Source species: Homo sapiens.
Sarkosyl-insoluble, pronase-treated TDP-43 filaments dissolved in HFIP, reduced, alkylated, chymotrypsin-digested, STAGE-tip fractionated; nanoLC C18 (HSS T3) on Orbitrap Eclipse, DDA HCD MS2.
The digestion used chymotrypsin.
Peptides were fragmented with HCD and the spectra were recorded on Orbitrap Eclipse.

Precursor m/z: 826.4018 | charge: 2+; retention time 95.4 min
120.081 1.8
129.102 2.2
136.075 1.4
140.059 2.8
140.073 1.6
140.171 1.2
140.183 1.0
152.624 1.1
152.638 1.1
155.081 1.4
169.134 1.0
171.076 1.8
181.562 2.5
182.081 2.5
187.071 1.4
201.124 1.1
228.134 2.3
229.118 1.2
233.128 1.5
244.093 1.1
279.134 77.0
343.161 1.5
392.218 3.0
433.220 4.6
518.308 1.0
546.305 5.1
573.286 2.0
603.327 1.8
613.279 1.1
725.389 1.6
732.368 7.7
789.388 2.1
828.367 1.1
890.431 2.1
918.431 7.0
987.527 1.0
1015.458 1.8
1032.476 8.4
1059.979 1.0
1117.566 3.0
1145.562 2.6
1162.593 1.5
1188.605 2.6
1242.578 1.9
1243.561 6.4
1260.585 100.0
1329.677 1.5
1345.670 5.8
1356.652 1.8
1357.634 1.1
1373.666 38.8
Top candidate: RFEIGEGENLDLPY (prob. 99%)
Modified residues: none | Error: +0.1 ppm | Intensity explained: 90% | Backbone bonds with an ion: 11 of 13 | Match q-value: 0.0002 | Neutral mass: 1650.789 Da | Residues whose order the peaks leave open: R1-E3
Assignments:
120.081 F immonium
136.075 Y immonium
182.081 y1
187.071 internal-GE
201.124 internal-LD-CO
228.134 internal-NL
229.118 internal-LD
244.093 internal-EN
279.134 y2
343.161 internal-NLD
392.218 y3
433.220 b3
518.308 a4
546.305 b4
573.286 b10 2+
603.327 b5
732.368 b6
789.388 b7
890.431 a8
918.431 b8
1032.476 b9
1117.566 a10
1145.562 b10
1242.578 b11-H2O
1243.561 b11-NH3
1260.585 b11
1345.670 a12
1356.652 b12-NH3
1373.666 b12